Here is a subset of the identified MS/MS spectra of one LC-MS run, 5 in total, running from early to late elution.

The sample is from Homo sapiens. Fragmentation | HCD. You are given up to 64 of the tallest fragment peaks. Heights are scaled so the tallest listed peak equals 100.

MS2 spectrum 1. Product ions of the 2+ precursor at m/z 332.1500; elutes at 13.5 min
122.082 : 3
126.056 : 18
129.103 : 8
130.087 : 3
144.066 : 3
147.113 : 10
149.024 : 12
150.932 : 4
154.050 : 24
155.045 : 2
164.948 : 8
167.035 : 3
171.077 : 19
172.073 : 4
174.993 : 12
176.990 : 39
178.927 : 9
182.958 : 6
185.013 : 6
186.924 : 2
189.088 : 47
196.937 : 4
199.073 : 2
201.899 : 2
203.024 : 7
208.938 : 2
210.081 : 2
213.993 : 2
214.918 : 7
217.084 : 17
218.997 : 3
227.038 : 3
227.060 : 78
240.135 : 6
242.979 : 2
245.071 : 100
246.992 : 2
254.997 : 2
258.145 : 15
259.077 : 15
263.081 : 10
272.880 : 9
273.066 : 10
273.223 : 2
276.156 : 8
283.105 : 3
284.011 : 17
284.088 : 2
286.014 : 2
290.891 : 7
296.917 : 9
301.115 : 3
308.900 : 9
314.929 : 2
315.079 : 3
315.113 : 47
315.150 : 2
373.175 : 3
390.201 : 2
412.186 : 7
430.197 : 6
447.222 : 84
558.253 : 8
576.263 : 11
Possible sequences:
- SEGNEK (prob. 90%)
Modifications: none
Cleavages seen: 5 of 5
Order taken from the database: none
Peak labels:
122.082 : 3 = unassigned
126.056 : 18 = unassigned
129.103 : 8 = y_1-H2O
130.087 : 3 = y_1-NH3
144.066 : 3 = unassigned
147.113 : 10 = y_1
149.024 : 12 = unassigned
150.932 : 4 = unassigned
154.050 : 24 = unassigned
155.045 : 2 = unassigned
164.948 : 8 = unassigned
167.035 : 3 = unassigned
171.077 : 19 = unassigned
172.073 : 4 = unassigned
174.993 : 12 = unassigned
176.990 : 39 = unassigned
178.927 : 9 = unassigned
182.958 : 6 = unassigned
185.013 : 6 = unassigned
186.924 : 2 = unassigned
189.088 : 47 = a_2
196.937 : 4 = unassigned
199.073 : 2 = b_2-H2O
201.899 : 2 = unassigned
203.024 : 7 = unassigned
208.938 : 2 = unassigned
210.081 : 2 = unassigned
213.993 : 2 = unassigned
214.918 : 7 = unassigned
217.084 : 17 = b_2
218.997 : 3 = unassigned
227.038 : 3 = unassigned
227.060 : 78 = unassigned
240.135 : 6 = unassigned
242.979 : 2 = unassigned
245.071 : 100 = unassigned
246.992 : 2 = unassigned
254.997 : 2 = unassigned
258.145 : 15 = y_2-H2O
259.077 : 15 = unassigned
263.081 : 10 = unassigned
272.880 : 9 = unassigned
273.066 : 10 = unassigned
273.223 : 2 = unassigned
276.156 : 8 = y_2
283.105 : 3 = int(EGN-H2O)
284.011 : 17 = unassigned
284.088 : 2 = unassigned
286.014 : 2 = unassigned
290.891 : 7 = unassigned
296.917 : 9 = unassigned
301.115 : 3 = int(EGN)
308.900 : 9 = unassigned
314.929 : 2 = unassigned
315.079 : 3 = unassigned
315.113 : 47 = unassigned
315.150 : 2 = unassigned
373.175 : 3 = y_3-NH3
390.201 : 2 = y_3
412.186 : 7 = unassigned
430.197 : 6 = y_4-NH3
447.222 : 84 = y_4
558.253 : 8 = y_5-H2O
576.263 : 11 = y_5

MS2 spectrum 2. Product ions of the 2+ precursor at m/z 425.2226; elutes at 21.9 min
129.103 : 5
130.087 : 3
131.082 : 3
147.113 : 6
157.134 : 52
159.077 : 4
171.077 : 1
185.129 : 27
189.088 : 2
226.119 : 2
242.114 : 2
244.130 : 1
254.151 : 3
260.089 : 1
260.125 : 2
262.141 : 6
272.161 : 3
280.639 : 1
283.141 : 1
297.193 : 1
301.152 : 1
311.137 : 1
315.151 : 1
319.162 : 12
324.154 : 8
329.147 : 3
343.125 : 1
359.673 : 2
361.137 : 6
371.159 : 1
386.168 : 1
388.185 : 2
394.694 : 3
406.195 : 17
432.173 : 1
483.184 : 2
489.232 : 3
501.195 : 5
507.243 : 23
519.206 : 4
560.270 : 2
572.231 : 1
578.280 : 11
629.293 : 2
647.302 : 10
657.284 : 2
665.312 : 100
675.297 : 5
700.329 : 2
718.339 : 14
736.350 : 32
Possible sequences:
- LASATSGDK (prob. 99%)
Modifications: none
Cleavages seen: 8 of 8
Order taken from the database: none
Peak labels:
129.103 : 5 = y_1-H2O
130.087 : 3 = y_1-NH3
131.082 : 3 = int(AS-CO)
147.113 : 6 = y_1
157.134 : 52 = a_2
159.077 : 4 = int(AS)
171.077 : 1 = int(TS-H2O)
185.129 : 27 = b_2
189.088 : 2 = int(TS)
226.119 : 2 = unassigned
242.114 : 2 = int(SAT-H2O)
244.130 : 1 = y_2-H2O
254.151 : 3 = b_3-H2O
260.089 : 1 = int(SGD)
260.125 : 2 = int(SAT)
262.141 : 6 = y_2
272.161 : 3 = b_3
280.639 : 1 = y_6-H2O²⁺
283.141 : 1 = unassigned
297.193 : 1 = unassigned
301.152 : 1 = y_3-H2O
311.137 : 1 = unassigned
315.151 : 1 = unassigned
319.162 : 12 = y_3
324.154 : 8 = y_7-H2O²⁺
329.147 : 3 = unassigned
343.125 : 1 = unassigned
359.673 : 2 = y_8-H2O²⁺
361.137 : 6 = int(TSGD)
371.159 : 1 = unassigned
386.168 : 1 = unassigned
388.185 : 2 = y_4-H2O
394.694 : 3 = unassigned
406.195 : 17 = y_4
432.173 : 1 = unassigned
483.184 : 2 = unassigned
489.232 : 3 = y_5-H2O
501.195 : 5 = unassigned
507.243 : 23 = y_5
519.206 : 4 = unassigned
560.270 : 2 = y_6-H2O
572.231 : 1 = unassigned
578.280 : 11 = y_6
629.293 : 2 = unassigned
647.302 : 10 = y_7-H2O
657.284 : 2 = unassigned
665.312 : 100 = y_7
675.297 : 5 = unassigned
700.329 : 2 = unassigned
718.339 : 14 = y_8-H2O
736.350 : 32 = y_8

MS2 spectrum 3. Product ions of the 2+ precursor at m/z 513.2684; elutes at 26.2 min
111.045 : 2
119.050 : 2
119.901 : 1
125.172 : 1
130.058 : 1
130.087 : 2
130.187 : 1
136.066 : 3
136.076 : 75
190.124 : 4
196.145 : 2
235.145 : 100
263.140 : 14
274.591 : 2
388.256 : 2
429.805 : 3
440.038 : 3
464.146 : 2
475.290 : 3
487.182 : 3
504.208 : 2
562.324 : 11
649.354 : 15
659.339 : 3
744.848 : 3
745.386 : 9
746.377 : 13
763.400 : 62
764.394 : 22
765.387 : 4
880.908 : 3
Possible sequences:
- YVNSSSQIK (prob. 99%)
Modifications: none
Cleavages seen: 5 of 8
Order taken from the database: Y1-V2, Q7-K9
Peak labels:
111.045 : 2 = unassigned
119.050 : 2 = unassigned
119.901 : 1 = unassigned
125.172 : 1 = unassigned
130.058 : 1 = unassigned
130.087 : 2 = y_1-NH3
130.187 : 1 = unassigned
136.066 : 3 = unassigned
136.076 : 75 = Imm-Y
190.124 : 4 = unassigned
196.145 : 2 = unassigned
235.145 : 100 = a_2
263.140 : 14 = b_2
274.591 : 2 = unassigned
388.256 : 2 = y_3
429.805 : 3 = unassigned
440.038 : 3 = unassigned
464.146 : 2 = unassigned
475.290 : 3 = y_4
487.182 : 3 = unassigned
504.208 : 2 = unassigned
562.324 : 11 = y_5
649.354 : 15 = y_6
659.339 : 3 = unassigned
744.848 : 3 = unassigned
745.386 : 9 = y_7-H2O
746.377 : 13 = y_7-NH3
763.400 : 62 = y_7
764.394 : 22 = unassigned
765.387 : 4 = unassigned
880.908 : 3 = unassigned

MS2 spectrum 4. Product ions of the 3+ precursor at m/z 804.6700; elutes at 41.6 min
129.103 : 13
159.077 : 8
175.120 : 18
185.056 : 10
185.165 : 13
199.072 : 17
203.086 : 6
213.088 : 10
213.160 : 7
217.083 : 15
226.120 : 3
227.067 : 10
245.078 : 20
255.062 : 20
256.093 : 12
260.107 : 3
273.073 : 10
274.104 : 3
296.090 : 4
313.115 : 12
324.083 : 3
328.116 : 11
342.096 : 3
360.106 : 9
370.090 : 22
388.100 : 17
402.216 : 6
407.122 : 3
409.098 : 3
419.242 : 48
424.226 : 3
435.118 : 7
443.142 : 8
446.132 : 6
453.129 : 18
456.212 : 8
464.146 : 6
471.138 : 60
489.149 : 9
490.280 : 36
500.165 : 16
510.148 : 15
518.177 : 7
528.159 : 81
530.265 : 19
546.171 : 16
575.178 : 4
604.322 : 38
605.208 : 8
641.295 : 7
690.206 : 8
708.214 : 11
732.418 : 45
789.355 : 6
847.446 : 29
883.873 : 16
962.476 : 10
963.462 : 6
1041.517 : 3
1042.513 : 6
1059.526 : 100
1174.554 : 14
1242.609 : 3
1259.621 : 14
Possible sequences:
- DTDTGVC[Carbamidomethyl]SGTDEDPDDKNAPFR (prob. 90%)
Modifications: carbamidomethylation on C7
Cleavages seen: 10 of 21
Order taken from the database: D1-T2, D3-E12, P20-F21
Peak labels:
129.103 : 13 = unassigned
159.077 : 8 = int(TG)
175.120 : 18 = y_1
185.056 : 10 = unassigned
185.165 : 13 = unassigned
199.072 : 17 = b_2-H2O
203.086 : 6 = unassigned
213.088 : 10 = int(DP)
213.160 : 7 = unassigned
217.083 : 15 = b_2
226.120 : 3 = unassigned
227.067 : 10 = int(DE-H2O)
245.078 : 20 = int(DE)
255.062 : 20 = unassigned
256.093 : 12 = int(DTG-H2O)
260.107 : 3 = int(VC[Carbamidomethyl])
273.073 : 10 = unassigned
274.104 : 3 = int(DTG)
296.090 : 4 = unassigned
313.115 : 12 = unassigned
324.083 : 3 = unassigned
328.116 : 11 = int(DPD)
342.096 : 3 = int(DED-H2O)
360.106 : 9 = int(DED)
370.090 : 22 = unassigned
388.100 : 17 = unassigned
402.216 : 6 = y_3-NH3
407.122 : 3 = unassigned
409.098 : 3 = unassigned
419.242 : 48 = y_3
424.226 : 3 = y_7²⁺
435.118 : 7 = unassigned
443.142 : 8 = int(DPDD)
446.132 : 6 = unassigned
453.129 : 18 = unassigned
456.212 : 8 = int(PDDK)
464.146 : 6 = unassigned
471.138 : 60 = unassigned
489.149 : 9 = unassigned
490.280 : 36 = y_4
500.165 : 16 = unassigned
510.148 : 15 = unassigned
518.177 : 7 = unassigned
528.159 : 81 = unassigned
530.265 : 19 = y_9²⁺
546.171 : 16 = unassigned
575.178 : 4 = unassigned
604.322 : 38 = y_5
605.208 : 8 = unassigned
641.295 : 7 = int(PDDKNA)
690.206 : 8 = unassigned
708.214 : 11 = unassigned
732.418 : 45 = y_6
789.355 : 6 = unassigned
847.446 : 29 = y_7
883.873 : 16 = unassigned
962.476 : 10 = y_8
963.462 : 6 = unassigned
1041.517 : 3 = y_9-H2O
1042.513 : 6 = unassigned
1059.526 : 100 = y_9
1174.554 : 14 = y_10
1242.609 : 3 = unassigned
1259.621 : 14 = unassigned

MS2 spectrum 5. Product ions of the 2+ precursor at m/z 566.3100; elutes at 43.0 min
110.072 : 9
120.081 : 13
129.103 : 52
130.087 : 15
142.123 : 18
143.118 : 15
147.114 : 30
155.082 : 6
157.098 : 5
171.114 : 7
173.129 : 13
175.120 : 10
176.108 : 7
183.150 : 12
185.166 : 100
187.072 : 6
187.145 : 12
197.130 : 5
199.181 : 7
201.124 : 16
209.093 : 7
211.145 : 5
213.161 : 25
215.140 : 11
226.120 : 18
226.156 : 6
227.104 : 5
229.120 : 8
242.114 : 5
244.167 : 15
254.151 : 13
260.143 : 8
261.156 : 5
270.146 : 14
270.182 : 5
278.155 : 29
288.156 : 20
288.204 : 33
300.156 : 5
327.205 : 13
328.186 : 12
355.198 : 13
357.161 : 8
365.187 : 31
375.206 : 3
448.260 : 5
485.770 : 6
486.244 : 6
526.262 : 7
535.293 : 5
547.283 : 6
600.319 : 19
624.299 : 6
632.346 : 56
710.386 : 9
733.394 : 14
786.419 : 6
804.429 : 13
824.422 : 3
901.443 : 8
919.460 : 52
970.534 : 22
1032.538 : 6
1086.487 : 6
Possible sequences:
- VLDATPSGIMK (prob. 99%)
Modifications: none
Cleavages seen: 9 of 10
Order taken from the database: G8-I9
Peak labels:
110.072 : 9 = unassigned
120.081 : 13 = unassigned
129.103 : 52 = y_1-H2O
130.087 : 15 = y_1-NH3
142.123 : 18 = unassigned
143.118 : 15 = int(GI-CO)
147.114 : 30 = y_1
155.082 : 6 = unassigned
157.098 : 5 = unassigned
171.114 : 7 = int(GI)
173.129 : 13 = unassigned
175.120 : 10 = unassigned
176.108 : 7 = unassigned
183.150 : 12 = unassigned
185.166 : 100 = a_2
187.072 : 6 = int(DA)
187.145 : 12 = unassigned
197.130 : 5 = unassigned
199.181 : 7 = unassigned
201.124 : 16 = int(LD-CO)
209.093 : 7 = unassigned
211.145 : 5 = unassigned
213.161 : 25 = b_2
215.140 : 11 = unassigned
226.120 : 18 = unassigned
226.156 : 6 = unassigned
227.104 : 5 = unassigned
229.120 : 8 = int(LD)
242.114 : 5 = int(PSG)
244.167 : 15 = unassigned
254.151 : 13 = unassigned
260.143 : 8 = y_2-H2O
261.156 : 5 = unassigned
270.146 : 14 = int(ATP)
270.182 : 5 = unassigned
278.155 : 29 = y_2
288.156 : 20 = unassigned
288.204 : 33 = unassigned
300.156 : 5 = int(LDA)
327.205 : 13 = unassigned
328.186 : 12 = b_3
355.198 : 13 = int(PSGI)
357.161 : 8 = unassigned
365.187 : 31 = unassigned
375.206 : 3 = unassigned
448.260 : 5 = y_4
485.770 : 6 = unassigned
486.244 : 6 = int(PSGIM)
526.262 : 7 = unassigned
535.293 : 5 = y_5
547.283 : 6 = unassigned
600.319 : 19 = unassigned
624.299 : 6 = unassigned
632.346 : 56 = y_6
710.386 : 9 = unassigned
733.394 : 14 = y_7
786.419 : 6 = y_8-H2O
804.429 : 13 = y_8
824.422 : 3 = unassigned
901.443 : 8 = y_9-H2O
919.460 : 52 = y_9
970.534 : 22 = unassigned
1032.538 : 6 = y_10
1086.487 : 6 = unassigned